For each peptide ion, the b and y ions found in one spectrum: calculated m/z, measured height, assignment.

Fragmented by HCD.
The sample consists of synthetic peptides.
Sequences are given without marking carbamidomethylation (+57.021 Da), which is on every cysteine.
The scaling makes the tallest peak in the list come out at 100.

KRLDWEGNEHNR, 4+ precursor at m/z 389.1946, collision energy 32
Peak: 426.221 / 100.0 [y3]
Peak: 289.162 / 98.8 [y2]
Peak: 175.119 / 91.7 [y1]
Peak: 726.328 / 41.2 [y6]
Peak: 363.668 / 37.6 [y6(2+)]
Peak: 555.263 / 36.5 [y4]
Peak: 213.614 / 30.6 [y3(2+)]
Peak: 513.314 / 30.6 [b4]
Peak: 669.306 / 16.5 [y5]
Peak: 257.161 / 12.9 [b4(2+)]
Peak: 335.157 / 11.8 [y5(2+)]
Peak: 855.370 / 11.8 [y7]
Peak: 398.287 / 10.6 [b3]
Peak: 428.189 / 10.6 [y7(2+)]
Peak: 285.203 / 7.1 [b2]

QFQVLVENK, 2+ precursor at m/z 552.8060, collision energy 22
Peak: 602.351 / 100.0 [y5]
Peak: 489.267 / 84.1 [y4]
Peak: 390.198 / 69.3 [y3]
Peak: 701.419 / 39.8 [y6]
Peak: 261.156 / 34.1 [y2]
Peak: 276.134 / 33.0 [b2]
Peak: 829.478 / 29.5 [y7]
Peak: 404.193 / 14.8 [b3]
Peak: 415.243 / 14.8 [y7(2+)]
Peak: 503.261 / 8.0 [b4]
Peak: 147.113 / 6.8 [y1]
Peak: 488.777 / 4.5 [y8(2+)]
Peak: 616.345 / 4.5 [b5]
Peak: 715.414 / 4.5 [b6]
Peak: 976.546 / 4.5 [y8]
Peak: 844.456 / 2.3 [b7]

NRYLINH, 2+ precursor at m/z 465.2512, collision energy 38
Peak: 156.077 / 100.0 [y1]
Peak: 547.299 / 49.0 [b4]
Peak: 271.151 / 27.0 [b2]
Peak: 774.426 / 27.0 [b6]
Peak: 660.383 / 24.0 [b5]
Peak: 434.215 / 23.0 [b3]
Peak: 270.120 / 13.0 [y2]
Peak: 383.204 / 2.0 [y3]
Peak: 496.288 / 1.0 [y4]

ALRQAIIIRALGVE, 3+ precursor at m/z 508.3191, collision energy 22
Peak: 688.448 / 100.0 [b13(2+)]
Peak: 148.060 / 64.0 [y1]
Peak: 638.914 / 39.0 [b12(2+)]
Peak: 610.404 / 28.0 [b11(2+)]
Peak: 653.409 / 8.0 [b6]
Peak: 327.208 / 7.0 [b6(2+)]
Peak: 540.325 / 6.0 [b5]
Peak: 757.457 / 6.0 [y7]
Peak: 870.541 / 6.0 [y8]
Peak: 304.150 / 5.0 [y3]
Peak: 247.129 / 4.0 [y2]
Peak: 270.666 / 3.0 [b5(2+)]
Peak: 383.750 / 3.0 [b7(2+)]
Peak: 435.774 / 3.0 [y8(2+)]
Peak: 518.343 / 3.0 [b9(2+)]
Peak: 644.373 / 3.0 [y6]
Peak: 553.861 / 2.0 [b10(2+)]
Peak: 766.493 / 2.0 [b7]
Peak: 379.232 / 1.0 [y7(2+)]

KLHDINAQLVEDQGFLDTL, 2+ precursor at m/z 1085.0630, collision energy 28
Peak: 854.936 / 100.0 [b15(2+)]
Peak: 1132.647 / 83.0 [b10]
Peak: 781.402 / 81.0 [b14(2+)]
Peak: 968.992 / 78.0 [b17(2+)]
Peak: 1033.579 / 67.0 [b9]
Peak: 911.478 / 62.0 [b16(2+)]
Peak: 920.495 / 55.0 [b8]
Peak: 1019.516 / 44.0 [b18(2+)]
Peak: 607.356 / 38.0 [b5]
Peak: 1261.690 / 36.0 [b11]
Peak: 792.436 / 34.0 [b7]
Peak: 233.150 / 30.0 [y2]
Peak: 793.409 / 25.0 [y7]
Peak: 494.272 / 22.0 [b4]
Peak: 752.891 / 22.0 [b13(2+)]
Peak: 379.245 / 21.0 [b3]
Peak: 721.399 / 21.0 [b6]
Peak: 688.862 / 19.0 [b12(2+)]
Peak: 1376.717 / 18.0 [b12]
Peak: 461.261 / 15.0 [y4]
Peak: 1037.479 / 15.0 [y9]
Peak: 517.293 / 14.0 [b9(2+)]
Peak: 242.186 / 12.0 [b2]
Peak: 608.329 / 12.0 [y5]
Peak: 665.350 / 12.0 [y6]
Peak: 348.177 / 11.0 [y3]
Peak: 566.827 / 11.0 [b10(2+)]
Peak: 908.436 / 11.0 [y8]
Peak: 631.349 / 9.0 [b11(2+)]
Peak: 1136.547 / 8.0 [y10]
Peak: 1249.631 / 5.0 [y11]
Peak: 1504.775 / 5.0 [b13]
Peak: 132.102 / 3.0 [y1]
Peak: 1561.797 / 2.0 [b14]

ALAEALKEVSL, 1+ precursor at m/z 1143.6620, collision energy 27
Peak: 925.535 / 100.0 [b9]
Peak: 826.467 / 67.0 [b8]
Peak: 569.329 / 32.0 [b6]
Peak: 456.245 / 28.0 [b5]
Peak: 1012.567 / 27.0 [b10]
Peak: 575.340 / 19.0 [y5]
Peak: 697.424 / 11.0 [b7]
Peak: 385.208 / 8.0 [b4]
Peak: 688.424 / 8.0 [y6]
Peak: 759.461 / 6.0 [y7]
Peak: 959.541 / 4.0 [y9]
Peak: 256.166 / 3.0 [b3]

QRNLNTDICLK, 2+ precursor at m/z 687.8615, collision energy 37
Peak: 842.411 / 100.0 [b7]
Peak: 147.113 / 22.0 [y1]
Peak: 420.228 / 20.0 [y3]
Peak: 955.496 / 19.0 [b8]
Peak: 260.197 / 16.0 [y2]
Peak: 421.709 / 13.0 [b7(2+)]
Peak: 1115.526 / 11.0 [b9]
Peak: 533.312 / 9.0 [y4]
Peak: 626.337 / 7.0 [b5]
Peak: 285.167 / 4.0 [b2]
Peak: 512.294 / 4.0 [b4]
Peak: 727.385 / 4.0 [b6]
Peak: 313.672 / 3.0 [b5(2+)]
Peak: 399.210 / 2.0 [b3]
Peak: 478.251 / 2.0 [b8(2+)]
Peak: 749.386 / 2.0 [y6]
Peak: 863.429 / 2.0 [y7]
Peak: 1228.610 / 2.0 [b10]
Peak: 1246.657 / 2.0 [y10]
Peak: 364.196 / 1.0 [b6(2+)]
Peak: 558.267 / 1.0 [b9(2+)]

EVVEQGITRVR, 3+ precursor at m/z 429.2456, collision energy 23
Peak: 479.775 / 100.0 [y8(2+)]
Peak: 529.309 / 88.0 [y9(2+)]
Peak: 415.254 / 40.0 [y7(2+)]
Peak: 351.224 / 23.0 [y6(2+)]
Peak: 229.118 / 10.0 [b2]
Peak: 266.172 / 2.0 [y4(2+)]
Peak: 578.844 / 2.0 [y10(2+)]

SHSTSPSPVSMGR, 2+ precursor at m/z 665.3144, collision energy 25
Peak: 225.098 / 100.0 [b2]
Peak: 1105.531 / 81.0 [y11]
Peak: 830.419 / 78.0 [y8]
Peak: 500.210 / 34.0 [b5]
Peak: 1018.499 / 33.0 [y10]
Peak: 917.451 / 29.0 [y9]
Peak: 312.130 / 25.0 [b3]
Peak: 621.798 / 15.0 [y12(2+)]
Peak: 413.178 / 12.0 [b4]
Peak: 646.334 / 9.0 [y6]
Peak: 450.213 / 6.0 [y4]
Peak: 684.295 / 5.0 [b7]
Peak: 733.366 / 5.0 [y7]
Peak: 232.140 / 4.0 [y2]
Peak: 880.416 / 4.0 [b9]
Peak: 363.181 / 2.0 [y3]

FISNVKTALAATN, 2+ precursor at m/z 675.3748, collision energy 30
Peak: 234.108 / 100.0 [y2]
Peak: 133.061 / 79.0 [y1]
Peak: 261.160 / 40.0 [b2]
Peak: 561.303 / 24.0 [b5]
Peak: 1045.604 / 24.0 [b10]
Peak: 1089.590 / 22.0 [y11]
Peak: 1116.641 / 21.0 [b11]
Peak: 974.567 / 19.0 [b9]
Peak: 305.146 / 17.0 [y3]
Peak: 861.483 / 16.0 [b8]
Peak: 789.446 / 12.0 [y8]
Peak: 462.235 / 10.0 [b4]
Peak: 609.348 / 9.0 [b12(2+)]
Peak: 523.306 / 8.0 [b10(2+)]
Peak: 790.446 / 8.0 [b7]
Peak: 888.515 / 5.0 [y9]
Peak: 376.183 / 4.0 [y4]
Peak: 348.192 / 3.0 [b3]

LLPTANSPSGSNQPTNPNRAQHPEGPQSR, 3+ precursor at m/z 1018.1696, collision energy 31
Peak: 1178.561 / 100.0 [y22(2+)]
Peak: 1279.098 / 34.6 [y24(2+)]
Peak: 1222.077 / 33.3 [y23(2+)]
Peak: 893.441 / 30.9 [y16(2+)]
Peak: 1413.667 / 30.9 [y27(2+)]
Peak: 770.379 / 22.2 [y7]
Peak: 544.284 / 19.8 [y5]
Peak: 1314.617 / 19.8 [y25(2+)]
Peak: 737.369 / 17.3 [y13(2+)]
Peak: 1365.140 / 16.1 [y26(2+)]
Peak: 1086.518 / 9.9 [y20(2+)]
Peak: 1014.491 / 8.6 [y18(2+)]
Peak: 1130.034 / 8.6 [y21(2+)]
Peak: 227.175 / 7.4 [b2]
Peak: 1058.007 / 6.2 [y19(2+)]
Peak: 907.438 / 4.9 [y8]
Peak: 957.470 / 4.9 [y17(2+)]
Peak: 175.119 / 3.7 [y1]
Peak: 794.390 / 3.7 [y14(2+)]
Peak: 1106.534 / 3.7 [y10]
Peak: 496.313 / 2.5 [b5]
Peak: 844.914 / 2.5 [y15(2+)]
Peak: 262.151 / 1.2 [y2]
Peak: 487.262 / 1.2 [y4]

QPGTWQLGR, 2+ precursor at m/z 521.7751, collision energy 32
Peak: 817.432 / 100.0 [y7]
Peak: 473.283 / 97.0 [y4]
Peak: 659.362 / 83.0 [y5]
Peak: 345.224 / 49.0 [y3]
Peak: 232.140 / 42.0 [y2]
Peak: 175.119 / 20.0 [y1]
Peak: 457.746 / 16.0 [y8(2+)]
Peak: 760.410 / 10.0 [y6]
Peak: 914.484 / 9.0 [y8]
Peak: 330.185 / 6.0 [y5(2+)]
Peak: 868.431 / 2.0 [b8]

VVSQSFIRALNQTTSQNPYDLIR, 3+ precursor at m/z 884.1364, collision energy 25
Peak: 776.430 / 100.0 [y6]
Peak: 1226.633 / 87.8 [y21(2+)]
Peak: 890.473 / 56.1 [y7]
Peak: 1206.611 / 45.1 [y10]
Peak: 199.144 / 40.2 [b2]
Peak: 1105.564 / 37.8 [y9]
Peak: 1119.087 / 37.8 [y19(2+)]
Peak: 1101.641 / 31.7 [b10]
Peak: 937.990 / 25.6 [b17(2+)]
Peak: 945.495 / 24.4 [y16(2+)]
Peak: 175.119 / 20.7 [y1]
Peak: 1018.532 / 20.7 [y8]
Peak: 1075.571 / 20.7 [y18(2+)]
Peak: 1002.037 / 18.3 [y17(2+)]
Peak: 608.346 / 14.6 [b11(2+)]
Peak: 672.375 / 14.6 [b12(2+)]
Peak: 1307.659 / 12.2 [y11]
Peak: 401.287 / 11.0 [y3]
Peak: 1444.791 / 11.0 [b13]
Peak: 654.333 / 9.8 [y11(2+)]
Peak: 775.384 / 9.8 [y13(2+)]
Peak: 1215.684 / 9.8 [b11]
Peak: 1343.743 / 9.8 [b12]
Peak: 501.267 / 8.5 [b5]
Peak: 773.423 / 8.5 [b14(2+)]
Peak: 1183.117 / 8.5 [y20(2+)]
Peak: 388.719 / 7.3 [y6(2+)]
Peak: 445.740 / 7.3 [y7(2+)]
Peak: 603.809 / 7.3 [y10(2+)]
Peak: 722.899 / 7.3 [b13(2+)]
Peak: 988.557 / 7.3 [b9]
Peak: 1549.760 / 7.3 [y13]
Peak: 288.203 / 6.1 [y2]

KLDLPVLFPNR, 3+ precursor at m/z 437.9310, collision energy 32
Peak: 386.215 / 100.0 [y3]
Peak: 533.283 / 52.0 [y4]
Peak: 470.297 / 40.0 [b4]
Peak: 646.367 / 40.0 [y5]
Peak: 666.419 / 36.0 [b6]
Peak: 175.119 / 18.0 [y1]
Peak: 779.503 / 16.0 [b7]
Peak: 193.611 / 11.0 [y3(2+)]
Peak: 567.350 / 11.0 [b5]
Peak: 289.162 / 7.0 [y2]
Peak: 267.145 / 5.0 [y4(2+)]
Peak: 357.213 / 5.0 [b3]
Peak: 284.179 / 3.0 [b5(2+)]
Peak: 745.436 / 3.0 [y6]